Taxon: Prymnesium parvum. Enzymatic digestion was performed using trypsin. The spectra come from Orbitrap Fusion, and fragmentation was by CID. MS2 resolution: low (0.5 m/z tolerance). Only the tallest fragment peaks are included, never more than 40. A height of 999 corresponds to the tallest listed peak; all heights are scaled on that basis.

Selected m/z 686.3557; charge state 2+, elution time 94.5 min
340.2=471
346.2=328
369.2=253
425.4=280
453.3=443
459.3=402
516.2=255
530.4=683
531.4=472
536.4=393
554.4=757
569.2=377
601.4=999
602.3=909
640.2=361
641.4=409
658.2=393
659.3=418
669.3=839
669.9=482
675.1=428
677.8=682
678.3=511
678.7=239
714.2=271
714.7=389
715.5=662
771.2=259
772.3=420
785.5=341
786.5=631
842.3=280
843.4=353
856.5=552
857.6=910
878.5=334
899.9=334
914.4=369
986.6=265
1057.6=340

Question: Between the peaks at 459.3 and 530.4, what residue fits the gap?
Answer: Peak-to-peak difference 71.1; matches alanine (A), residue mass 71.0.

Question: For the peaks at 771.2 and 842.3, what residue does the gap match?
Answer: Gap: 71.1 | Match: alanine (A) | Residue mass: 71.0

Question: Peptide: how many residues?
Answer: The peptide has 15 residues.

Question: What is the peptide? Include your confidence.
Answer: EGEAEAAIAALAGAK
Confidence: 0.99

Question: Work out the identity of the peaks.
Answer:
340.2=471 [none]
346.2=328 [y4]
369.2=253 [b4-H2O]
425.4=280 [none]
453.3=443 [none]
459.3=402 [y5]
516.2=255 [b5]
530.4=683 [y6]
531.4=472 [none]
536.4=393 [none]
554.4=757 [none]
569.2=377 [b6-H2O]
601.4=999 [y7]
602.3=909 [none]
640.2=361 [none]
641.4=409 [none]
658.2=393 [b7]
659.3=418 [none]
669.3=839 [none]
669.9=482 [none]
675.1=428 [none]
677.8=682 [none]
678.3=511 [none]
678.7=239 [none]
714.2=271 [none]
714.7=389 [none]
715.5=662 [none]
771.2=259 [b8]
772.3=420 [none]
785.5=341 [y9]
786.5=631 [none]
842.3=280 [b9]
843.4=353 [none]
856.5=552 [y10]
857.6=910 [none]
878.5=334 [none]
899.9=334 [none]
914.4=369 [none]
986.6=265 [none]
1057.6=340 [none]